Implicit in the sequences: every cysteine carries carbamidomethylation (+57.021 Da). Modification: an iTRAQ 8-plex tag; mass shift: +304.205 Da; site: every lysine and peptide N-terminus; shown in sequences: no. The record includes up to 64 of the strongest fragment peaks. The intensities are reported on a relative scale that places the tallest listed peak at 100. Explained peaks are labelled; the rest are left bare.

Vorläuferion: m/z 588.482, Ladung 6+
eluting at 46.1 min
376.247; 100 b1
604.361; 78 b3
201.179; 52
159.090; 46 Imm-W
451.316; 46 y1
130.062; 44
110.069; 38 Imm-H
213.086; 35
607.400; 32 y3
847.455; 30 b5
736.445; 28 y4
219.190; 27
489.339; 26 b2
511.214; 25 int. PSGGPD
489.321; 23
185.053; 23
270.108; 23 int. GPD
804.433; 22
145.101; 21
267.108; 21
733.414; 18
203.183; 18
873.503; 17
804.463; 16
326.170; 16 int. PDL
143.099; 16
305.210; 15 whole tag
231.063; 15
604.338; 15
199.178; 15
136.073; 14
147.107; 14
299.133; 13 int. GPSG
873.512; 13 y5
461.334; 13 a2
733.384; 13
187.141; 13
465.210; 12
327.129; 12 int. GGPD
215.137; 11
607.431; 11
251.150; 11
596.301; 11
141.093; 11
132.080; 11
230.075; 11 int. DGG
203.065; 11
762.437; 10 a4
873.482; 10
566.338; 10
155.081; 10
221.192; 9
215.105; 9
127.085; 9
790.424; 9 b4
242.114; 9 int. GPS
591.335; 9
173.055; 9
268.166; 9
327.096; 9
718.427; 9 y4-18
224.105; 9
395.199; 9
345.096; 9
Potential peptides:
1) ALDWGPSGGPDLIVDDGGDATLLIHEGVK, probability 0.90
Mods: only the fixed ones; Elemental formula: C143[13C]14H249N39[15N]2O50; Matched intensity: 48%; Protein: Adenosylhomocysteinase (Ahy_B03g061767, A0A444ZRU7); Position in protein: 124-152; Protein's organism: Arachis hypogaea; Measured neutral mass: 3524.848 Da; Order not shown by the fragments: P6-I24, G27-V28

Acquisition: Biological source: Arachis hypogaea. Proteins were cut into peptides with trypsin. Measured on TripleTOF 5600.